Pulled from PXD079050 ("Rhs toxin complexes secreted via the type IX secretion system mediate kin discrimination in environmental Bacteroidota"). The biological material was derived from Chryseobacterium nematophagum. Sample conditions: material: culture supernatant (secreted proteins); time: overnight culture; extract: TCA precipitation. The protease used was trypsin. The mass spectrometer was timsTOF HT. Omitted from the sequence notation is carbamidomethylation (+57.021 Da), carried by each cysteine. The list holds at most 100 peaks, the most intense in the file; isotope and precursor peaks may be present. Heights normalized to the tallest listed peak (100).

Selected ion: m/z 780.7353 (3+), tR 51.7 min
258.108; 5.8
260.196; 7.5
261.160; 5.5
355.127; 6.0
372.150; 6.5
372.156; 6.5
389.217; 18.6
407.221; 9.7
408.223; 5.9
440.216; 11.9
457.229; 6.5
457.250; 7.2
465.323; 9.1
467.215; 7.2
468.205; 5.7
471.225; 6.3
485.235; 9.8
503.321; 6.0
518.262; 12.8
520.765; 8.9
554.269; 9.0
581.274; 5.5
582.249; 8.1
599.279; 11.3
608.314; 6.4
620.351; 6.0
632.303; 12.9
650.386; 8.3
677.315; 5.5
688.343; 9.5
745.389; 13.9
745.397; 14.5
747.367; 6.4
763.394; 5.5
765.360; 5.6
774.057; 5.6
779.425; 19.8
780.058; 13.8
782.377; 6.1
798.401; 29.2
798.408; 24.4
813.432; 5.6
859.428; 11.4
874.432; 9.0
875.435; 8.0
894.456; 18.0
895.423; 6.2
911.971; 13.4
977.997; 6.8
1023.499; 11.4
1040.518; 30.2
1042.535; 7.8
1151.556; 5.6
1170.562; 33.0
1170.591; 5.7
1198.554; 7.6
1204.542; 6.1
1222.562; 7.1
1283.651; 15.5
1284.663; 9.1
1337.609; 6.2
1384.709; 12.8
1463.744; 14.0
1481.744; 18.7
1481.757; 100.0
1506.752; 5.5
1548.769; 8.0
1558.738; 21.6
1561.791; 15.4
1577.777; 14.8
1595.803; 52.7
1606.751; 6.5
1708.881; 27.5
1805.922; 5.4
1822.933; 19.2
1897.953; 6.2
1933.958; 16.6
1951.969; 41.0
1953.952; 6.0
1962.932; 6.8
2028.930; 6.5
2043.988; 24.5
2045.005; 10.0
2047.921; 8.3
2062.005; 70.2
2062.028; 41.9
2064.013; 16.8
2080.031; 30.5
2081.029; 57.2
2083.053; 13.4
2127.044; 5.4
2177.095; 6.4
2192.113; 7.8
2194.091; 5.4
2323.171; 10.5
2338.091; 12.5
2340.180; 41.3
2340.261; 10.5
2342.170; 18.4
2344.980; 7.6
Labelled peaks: 258.108 [internal QE] | 260.196 [y2+] | 261.160 [b2+] | 372.150 [internal QEN] | 389.217 [b3+] | 485.235 [internal IQEN] | 503.321 [y4+] | 518.262 [b4+] | 632.303 [b5+] | 650.386 [y5+] | 745.389 [b6+] | 798.401 [y13++] | 859.428 [b7+] | 894.456 [y7+] | 911.971 [y15++] | 1023.499 [y8-H2O+] | 1040.518 [y17++] | 1170.562 [y9+] | 1170.591 [parent++] | 1283.651 [y10+] | 1284.663 [y10+ isotope] | 1384.709 [y11+] | 1463.744 [y12-H2O+] | 1481.757 [y12+] | 1577.777 [y13-H2O+] | 1595.803 [y13+] | 1708.881 [y14+] | 1805.922 [y15-NH3+] | 1822.933 [y15+] | 1933.958 [y16-H2O+] | 1951.969 [y16+] | 2062.005 [y17-H2O+] | 2080.031 [y17+] | 2081.029 [b17+] | 2194.091 [b18+] | 2340.180 [parent+]
Candidate: FIQENINPTIEFDEFKDIK
Probability correct: 0.99
Modified residues: none
Formula: C108H162N24O34
Calculated monoisotopic mass: 2339.1685 Da
Precursor mass error: +6.6 ppm
Share of listed intensity explained: 56%
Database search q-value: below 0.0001
Observed mass: 2339.184 Da